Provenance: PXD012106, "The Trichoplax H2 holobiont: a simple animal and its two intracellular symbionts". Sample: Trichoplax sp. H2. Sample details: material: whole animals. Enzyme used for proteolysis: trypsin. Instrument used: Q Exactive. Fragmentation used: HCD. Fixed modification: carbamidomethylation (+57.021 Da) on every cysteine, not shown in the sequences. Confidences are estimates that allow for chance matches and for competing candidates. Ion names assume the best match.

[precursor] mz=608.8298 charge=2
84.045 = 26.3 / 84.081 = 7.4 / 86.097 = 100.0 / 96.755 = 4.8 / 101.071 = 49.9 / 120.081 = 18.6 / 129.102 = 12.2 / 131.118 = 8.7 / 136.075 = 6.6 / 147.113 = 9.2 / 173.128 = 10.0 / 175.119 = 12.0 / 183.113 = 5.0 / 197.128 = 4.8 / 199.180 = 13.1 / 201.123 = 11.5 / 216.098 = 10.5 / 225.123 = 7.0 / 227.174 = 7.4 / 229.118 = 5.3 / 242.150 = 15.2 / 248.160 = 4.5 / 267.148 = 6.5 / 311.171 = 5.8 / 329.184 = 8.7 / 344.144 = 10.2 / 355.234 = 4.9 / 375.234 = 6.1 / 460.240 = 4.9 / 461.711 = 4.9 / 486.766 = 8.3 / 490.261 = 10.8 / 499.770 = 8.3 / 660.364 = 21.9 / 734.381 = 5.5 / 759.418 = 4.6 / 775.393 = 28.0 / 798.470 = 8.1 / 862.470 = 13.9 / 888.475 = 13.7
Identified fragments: imm(Q-NH3) 84.045; imm(L/I) 86.097; imm(Q) 101.071; a2 173.128; y1 175.119; b2-H2O 183.113; b2 201.123; internal-SQ 216.098; internal-LD 229.118; internal-QL 242.150; b3-H2O 311.171; b3 329.184; y3 375.234; y4 490.261; y9-H2O++ 499.770; y6 660.364; y7 775.393; y8 888.475
Interpretation: LSQLDGIDVTR (99%)
Intensity explained: 66%
Protein: Vacuolar protein sorting-associated protein 35 (TRIADDRAFT_30598, B3S7E2)
Measured neutral mass: 1215.645 Da